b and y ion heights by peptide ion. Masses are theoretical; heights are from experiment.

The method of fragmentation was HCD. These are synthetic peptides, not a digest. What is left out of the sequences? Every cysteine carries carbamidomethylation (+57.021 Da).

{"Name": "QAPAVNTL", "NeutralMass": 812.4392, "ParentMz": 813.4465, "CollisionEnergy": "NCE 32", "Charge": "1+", "peak_mz": [200.103,233.150,297.156,347.193,368.193,446.261,467.261,581.304,614.351,682.352,685.388], "y": [160,90,150,110,170,60,220,30,1000,40,40], "annotation": ["b2","y2","b3","y3","b4","y4","b5","b6","y6","b7","y7"]}

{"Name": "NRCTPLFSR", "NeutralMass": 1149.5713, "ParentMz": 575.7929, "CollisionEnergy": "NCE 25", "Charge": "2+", "peak_mz": [175.119,262.151,271.151,409.219,431.182,445.221,488.737,518.771,532.230,619.356,720.404,742.366,880.435,889.435,976.467], "y": [1000,170,360,120,110,180,90,150,440,730,450,510,880,510,530], "annotation": ["y1","y2","b2","y3","b3","b7²⁺","b8²⁺","y8²⁺","b4","y5","y6","b6","y7","b7","b8"]}

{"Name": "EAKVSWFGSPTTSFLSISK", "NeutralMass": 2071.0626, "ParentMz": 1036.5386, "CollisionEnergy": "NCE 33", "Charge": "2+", "peak_mz": [147.113,234.145,329.182,347.229,428.250,434.261,515.282,547.345,694.413,701.362,781.445,848.430,882.493,936.499,972.017,983.541,992.484,1080.594,1167.626,1224.647,1371.715,1557.795,1644.827], "y": [210,540,310,200,980,480,340,260,200,280,200,210,130,160,140,60,170,760,210,1000,620,200,260], "annotation": ["y1","y2","b3","y3","b4","y4","b5","y5","y6","b6","y7","b7","y8","y17²⁺","y18²⁺","y9","b9","y10","y11","y12","y13","y14","y15"]}

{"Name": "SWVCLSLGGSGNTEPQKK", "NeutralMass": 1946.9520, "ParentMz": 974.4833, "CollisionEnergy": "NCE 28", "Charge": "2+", "peak_mz": [147.113,274.119,275.208,373.187,500.319,533.218,646.302,651.836,730.409,733.334,788.393,837.928,901.474,988.506,1045.527,1102.549,1215.633,1302.665,1319.605,1415.749,1448.647,1575.780,1674.848], "y": [48,571,95,286,714,143,95,48,95,95,381,381,143,95,333,1000,381,714,48,286,95,286,48], "annotation": ["y1","b2","y2","b3","y4","b4","b5","y13²⁺","y6","b6","y15²⁺","y16²⁺","y8","y9","y10","y11","y12","y13","b13","y14","b14","y15","y16"]}

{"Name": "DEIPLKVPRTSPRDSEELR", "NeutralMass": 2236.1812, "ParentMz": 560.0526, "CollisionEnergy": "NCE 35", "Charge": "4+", "peak_mz": [175.119,245.077,288.203,514.606,557.304,594.999,627.350,665.044], "y": [40,250,80,10,60,70,1000,90], "annotation": ["y1","b2","y2","y13³⁺","y14³⁺","y15³⁺","y16³⁺","y17³⁺"]}

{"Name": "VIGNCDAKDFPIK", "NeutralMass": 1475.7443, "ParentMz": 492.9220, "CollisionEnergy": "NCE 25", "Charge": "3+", "peak_mz": [147.113,213.160,357.250,409.742,504.318,547.271,604.292,619.345,632.803,689.345,933.504], "y": [20,70,20,20,50,30,20,10,1000,240,10], "annotation": ["y1","b2","y3","y7²⁺","y4","y9²⁺","y10²⁺","y5","y11²⁺","y12²⁺","y8"]}

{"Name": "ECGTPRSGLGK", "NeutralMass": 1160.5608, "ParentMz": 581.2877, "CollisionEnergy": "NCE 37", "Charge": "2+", "peak_mz": [147.113,204.134,290.081,516.766,714.426,872.495,958.441,1015.463], "y": [240,410,70,440,1000,790,70,80], "annotation": ["y1","y2","b2","y10²⁺","y7","y9","b9","b10"]}

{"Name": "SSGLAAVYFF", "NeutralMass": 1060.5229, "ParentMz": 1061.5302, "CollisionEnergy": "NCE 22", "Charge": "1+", "peak_mz": [313.155,345.177,416.214,476.218,487.251,575.286,586.320,646.324,717.361,749.383,887.466,896.451], "y": [80,30,70,50,450,90,1000,70,40,770,20,650], "annotation": ["y2","b4","b5","y3","b6","y4","b7","y5","y6","b8","y8","b9"]}